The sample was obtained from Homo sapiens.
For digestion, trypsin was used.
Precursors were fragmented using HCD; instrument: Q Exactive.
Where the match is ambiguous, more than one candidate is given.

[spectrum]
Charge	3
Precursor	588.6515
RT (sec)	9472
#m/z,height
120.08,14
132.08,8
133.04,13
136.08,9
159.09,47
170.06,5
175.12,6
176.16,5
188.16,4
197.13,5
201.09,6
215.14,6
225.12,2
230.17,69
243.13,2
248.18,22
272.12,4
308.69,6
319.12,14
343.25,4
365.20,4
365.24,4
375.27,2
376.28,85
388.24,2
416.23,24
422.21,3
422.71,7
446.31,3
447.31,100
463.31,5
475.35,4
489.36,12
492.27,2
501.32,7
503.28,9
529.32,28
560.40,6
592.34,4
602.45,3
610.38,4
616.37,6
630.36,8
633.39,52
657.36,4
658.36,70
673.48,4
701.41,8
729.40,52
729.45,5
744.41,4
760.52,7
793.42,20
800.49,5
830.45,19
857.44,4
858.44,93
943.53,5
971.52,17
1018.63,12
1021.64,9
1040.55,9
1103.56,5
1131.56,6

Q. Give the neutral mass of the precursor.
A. The value is 1762.933 Da, the product of (m/z − 1.00728) and 3.

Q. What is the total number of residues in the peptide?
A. Peptide length = 11 residues.

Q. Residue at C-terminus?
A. Lysine, K.

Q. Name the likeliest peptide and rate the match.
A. [TMT6plex]-GEIEAELC[Carbamidomethyl]WAK[TMT6plex], 99%

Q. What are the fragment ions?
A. 447.31 [y2] | 858.44 [b6] | 376.28 [y1] | 658.36 [b4] | 230.17 [cleaved tag] | 633.39 [y3] | 729.40 [b5] | 159.09 [imm(W)] | 529.32 [b3] | 416.23 [b2] | 793.42 [y4] | 830.45 [a6] | 971.52 [b7] | 133.04 [imm(C(cam))] | 630.36 [a4] | 701.41 [a5] | 501.32 [a3] | 215.14 [EI-CO internal] | 201.09 [EA internal] | 308.69 [y3-NH3^2] | 616.37 [y3-NH3] | 1131.56 [b8] | 943.53 [a7] | 1103.56 [a8] | 243.13 [EI internal] | 388.24 [a2] | 225.12 [EI-H2O internal]

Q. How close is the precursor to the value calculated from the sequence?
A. Compared with the calculated m/z (588.6516), the error amounts to -0.2 ppm.

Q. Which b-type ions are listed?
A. b2, b3, b4, b5, b6, b7 and b8.